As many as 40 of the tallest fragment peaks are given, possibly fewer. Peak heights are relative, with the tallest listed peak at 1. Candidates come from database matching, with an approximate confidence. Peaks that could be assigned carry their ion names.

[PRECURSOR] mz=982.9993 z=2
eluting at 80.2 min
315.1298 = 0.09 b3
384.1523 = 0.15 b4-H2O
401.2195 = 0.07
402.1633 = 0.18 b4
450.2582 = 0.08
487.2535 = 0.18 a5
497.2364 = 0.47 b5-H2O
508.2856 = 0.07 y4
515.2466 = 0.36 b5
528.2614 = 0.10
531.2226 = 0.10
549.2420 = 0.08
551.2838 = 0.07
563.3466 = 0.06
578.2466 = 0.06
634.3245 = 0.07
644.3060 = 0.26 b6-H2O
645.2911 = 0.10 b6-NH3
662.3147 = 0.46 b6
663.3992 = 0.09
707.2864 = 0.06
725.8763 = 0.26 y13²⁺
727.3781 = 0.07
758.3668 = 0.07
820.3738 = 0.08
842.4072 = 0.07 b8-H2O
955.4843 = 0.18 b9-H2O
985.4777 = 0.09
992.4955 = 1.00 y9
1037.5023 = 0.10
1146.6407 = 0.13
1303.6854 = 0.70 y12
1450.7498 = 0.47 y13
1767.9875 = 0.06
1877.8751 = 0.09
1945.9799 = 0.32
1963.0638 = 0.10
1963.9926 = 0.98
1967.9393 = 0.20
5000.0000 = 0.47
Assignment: ADQSIFPTLPGC(+57.02)GIYAVR (90%)
Elemental formula: C88H137N23O26S; Calculated monoisotopic mass: 1963.9826 Da; Matched intensity: 58%; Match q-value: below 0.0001; Observed mass: 1963.984 Da; Order not fixed by the main ion series: A1-Q3, P7-L9, P10-I14, Y15-R18

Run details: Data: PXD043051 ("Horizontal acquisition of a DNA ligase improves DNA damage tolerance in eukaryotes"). The sample originates from Adineta vaga. Experimental condition: material: whole animal soluble protein extract. The digest was prepared with trypsin. Analysis was carried out on timsTOF Pro.